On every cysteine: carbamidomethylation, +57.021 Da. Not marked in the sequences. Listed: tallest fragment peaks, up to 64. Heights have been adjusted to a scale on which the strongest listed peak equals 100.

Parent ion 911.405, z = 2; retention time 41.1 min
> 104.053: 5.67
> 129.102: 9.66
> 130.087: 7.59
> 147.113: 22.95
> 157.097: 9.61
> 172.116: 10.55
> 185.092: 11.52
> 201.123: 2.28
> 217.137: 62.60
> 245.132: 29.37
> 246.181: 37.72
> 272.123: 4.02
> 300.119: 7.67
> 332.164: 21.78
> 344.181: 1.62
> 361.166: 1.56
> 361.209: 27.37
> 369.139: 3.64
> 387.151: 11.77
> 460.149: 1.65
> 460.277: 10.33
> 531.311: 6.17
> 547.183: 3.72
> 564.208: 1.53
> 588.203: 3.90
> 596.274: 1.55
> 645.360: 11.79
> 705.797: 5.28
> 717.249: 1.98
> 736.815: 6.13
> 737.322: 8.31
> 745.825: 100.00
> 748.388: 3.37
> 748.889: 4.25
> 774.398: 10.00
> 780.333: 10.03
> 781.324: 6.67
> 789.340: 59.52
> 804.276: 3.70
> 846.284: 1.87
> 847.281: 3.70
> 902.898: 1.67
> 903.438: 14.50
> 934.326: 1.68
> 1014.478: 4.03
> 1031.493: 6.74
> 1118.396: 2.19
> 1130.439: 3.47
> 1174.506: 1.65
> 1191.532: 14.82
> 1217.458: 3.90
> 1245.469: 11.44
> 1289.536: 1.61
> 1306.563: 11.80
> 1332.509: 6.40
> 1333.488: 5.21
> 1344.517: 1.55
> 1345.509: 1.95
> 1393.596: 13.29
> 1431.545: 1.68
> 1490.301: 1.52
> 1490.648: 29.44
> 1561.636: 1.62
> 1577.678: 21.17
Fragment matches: y1 +K 147.113; y2 +V 246.181; y3 +D 361.209; y4 +V 460.277; y5 +A 531.311; y6 +N 645.360; y7 +E 774.398; y8 +E 903.438; y9 +Q 1031.493; y10 +C 1191.532; y10(2+) 596.274; y11 +D 1306.563; y12 +S 1393.596; y13 +P 1490.648; y13(2+) 745.825; y14 +S 1577.678; y14(2+) 789.340; b2 +MI 245.132; b3 +S 332.164; y1-18 129.102; y1-17 130.087; y3-17 344.181; y9-17 1014.478; y10-17 1174.506; y11-17 1289.536; y13-18(2+) 736.815; y14-18(2+) 780.333; b12-18 1344.517; b12-17 1345.509; a2 217.137; precursor-17(2+) 902.898; int SP-28 157.097; int SP 185.092; int IS 201.123; int SPS 272.123; int PSD 300.119; int QEE-18 369.139; int QEE 387.151; int PSDC 460.149; int CQEE 547.183; int PSDCQE 717.249; immonium M 104.053; y13-18(2+) 13C 737.322
Ranking:
1. MISPSDCQEENAVDVK: secure
Modified residues: only the fixed ones; Formula: C73H120N20O30S2; Intensity explained: 88%; Backbone bonds with an ion: 14 of 15; Protein match: Folliculin-interacting protein 1 (FNIP1, Q8TF40); Residues: 649-664; Protein's organism: Homo sapiens

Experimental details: Material from Homo sapiens was analysed. Sample conditions: extract: whole proteome; method: triplex SILAC (light/medium/heavy), basic reversed-phase fractionation, Q Exactive; silac mix: light DMSO, medium lenalidomide 1 uM, heavy lenalidomide 10 uM; fraction: 09. The data were collected using HCD fragmentation.